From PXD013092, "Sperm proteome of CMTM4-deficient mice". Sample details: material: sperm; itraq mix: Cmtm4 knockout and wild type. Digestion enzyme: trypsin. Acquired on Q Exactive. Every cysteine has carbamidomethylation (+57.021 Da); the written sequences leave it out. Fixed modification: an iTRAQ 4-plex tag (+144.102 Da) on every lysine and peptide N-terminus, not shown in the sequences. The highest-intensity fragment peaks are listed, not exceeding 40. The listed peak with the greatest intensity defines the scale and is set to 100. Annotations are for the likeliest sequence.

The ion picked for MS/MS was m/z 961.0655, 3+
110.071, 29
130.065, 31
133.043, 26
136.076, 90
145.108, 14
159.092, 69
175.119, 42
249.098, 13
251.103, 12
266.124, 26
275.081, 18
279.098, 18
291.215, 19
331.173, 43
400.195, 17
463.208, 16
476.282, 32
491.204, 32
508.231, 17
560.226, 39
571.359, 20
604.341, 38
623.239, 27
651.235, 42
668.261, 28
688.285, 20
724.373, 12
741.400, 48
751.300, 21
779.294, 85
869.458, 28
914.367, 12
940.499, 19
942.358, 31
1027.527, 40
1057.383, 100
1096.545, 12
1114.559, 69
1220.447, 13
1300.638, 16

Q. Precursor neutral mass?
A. The m/z less the proton mass (1.00728), all multiplied by 3, is 2880.175 Da.

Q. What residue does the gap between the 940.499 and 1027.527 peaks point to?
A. Peak-to-peak difference 87.028; matches serine (S), residue mass 87.032.

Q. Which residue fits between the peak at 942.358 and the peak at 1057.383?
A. The gap equals 115.025 and corresponds to aspartate (D), which has a residue mass of 115.027.

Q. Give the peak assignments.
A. 175.119 (y1); 476.282 (y4); 604.341 (y5); 741.400 (y6); 869.458 (y7); 940.499 (y8); 1027.527 (y9); 1114.559 (y10); 1300.638 (y11); 331.173 (b2); 491.204 (b3); 651.235 (b4); 779.294 (b5); 942.358 (b6); 1057.383 (b7); 1220.447 (b8); 724.373 (y6-NH3); 1096.545 (y10-H2O); 463.208 (a3); 623.239 (a4); 751.300 (a5); 914.367 (a6); 251.103 (internal-YD-CO); 266.124 (internal-QH); 275.081 (internal-CN); 279.098 (internal-YD); 110.071 (imm. H); 133.043 (imm. C(cam)); 136.076 (imm. Y); 159.092 (imm. W); 145.108 (tag ion)

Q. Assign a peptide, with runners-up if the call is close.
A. ADCCQYDYCNSWSSAQHQSTLR 99%

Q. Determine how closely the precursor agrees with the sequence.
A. With a calculated m/z of 961.0663, the error comes to -0.9 ppm.